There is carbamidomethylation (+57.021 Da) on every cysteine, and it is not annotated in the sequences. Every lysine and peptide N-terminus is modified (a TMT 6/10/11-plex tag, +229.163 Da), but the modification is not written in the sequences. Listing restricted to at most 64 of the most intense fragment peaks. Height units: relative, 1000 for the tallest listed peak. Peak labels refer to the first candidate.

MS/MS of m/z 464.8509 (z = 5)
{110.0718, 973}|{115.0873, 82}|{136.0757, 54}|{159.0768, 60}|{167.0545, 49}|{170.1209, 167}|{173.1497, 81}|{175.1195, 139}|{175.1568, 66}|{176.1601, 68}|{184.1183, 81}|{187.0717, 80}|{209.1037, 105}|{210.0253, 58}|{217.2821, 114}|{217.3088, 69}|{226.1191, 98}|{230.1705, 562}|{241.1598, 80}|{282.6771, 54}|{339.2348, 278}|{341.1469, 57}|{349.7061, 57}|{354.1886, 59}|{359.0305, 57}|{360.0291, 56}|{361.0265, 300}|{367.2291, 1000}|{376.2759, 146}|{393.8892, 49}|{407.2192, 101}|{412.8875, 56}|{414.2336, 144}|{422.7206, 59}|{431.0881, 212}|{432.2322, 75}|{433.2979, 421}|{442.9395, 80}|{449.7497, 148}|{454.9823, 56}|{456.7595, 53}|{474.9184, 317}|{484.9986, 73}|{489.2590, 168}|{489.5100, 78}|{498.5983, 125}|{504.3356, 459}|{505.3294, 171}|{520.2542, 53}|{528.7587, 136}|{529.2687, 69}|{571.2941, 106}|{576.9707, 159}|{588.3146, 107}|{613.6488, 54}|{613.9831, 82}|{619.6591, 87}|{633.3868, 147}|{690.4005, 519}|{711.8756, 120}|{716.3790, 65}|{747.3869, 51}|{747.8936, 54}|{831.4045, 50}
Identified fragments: 376.2759 is y1, 433.2979 is y2, 504.3356 is y3, 690.4005 is y5, 414.2336 is y6^2, 449.7497 is y7^2, 571.2941 is y10^2, 576.9707 is y13^3, 619.6591 is y14^3, 367.2291 is b1, 184.1183 is b1^2, 354.1886 is b4^2, 393.8892 is b6^3, 711.8756 is b9^2, 474.9184 is b9^3, 747.3869 is b10^2, 498.5983 is b10^3, 339.2348 is a1, 159.0768 is int AD-28, 187.0717 is int AD, 209.1037 is int AH, 226.1191 is int PQ, 341.1469 is int PQD, 716.3790 is int QDKD, 110.0718 is H immonium, 230.1705 is cleaved tag, 747.8936 is b10^2 13C
Plausible peptides:
- HPQDKDGADAHGEAGK (high)
Modifications: only the fixed ones | Formula: C90[13C]12H161N26[15N]3O32 | Error: +0.2 ppm | Backbone bonds with an ion: 11 of 15 | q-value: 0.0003 | Protein: Ubiquitin carboxyl-terminal hydrolase MINDY-1 (Mindy1, Q5BJQ2) | Organism: Rattus norvegicus | Observed mass: 2319.218 Da

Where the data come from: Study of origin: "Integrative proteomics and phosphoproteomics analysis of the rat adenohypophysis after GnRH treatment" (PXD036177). The sample was taken from Rattus norvegicus. Experimental condition: material: adenohypophysis; multiplexed conditions: negative control and GnRH (gonadorelin) treated. The proteins were cleaved with trypsin. MS/MS on Q Exactive HF, fragmentation by HCD.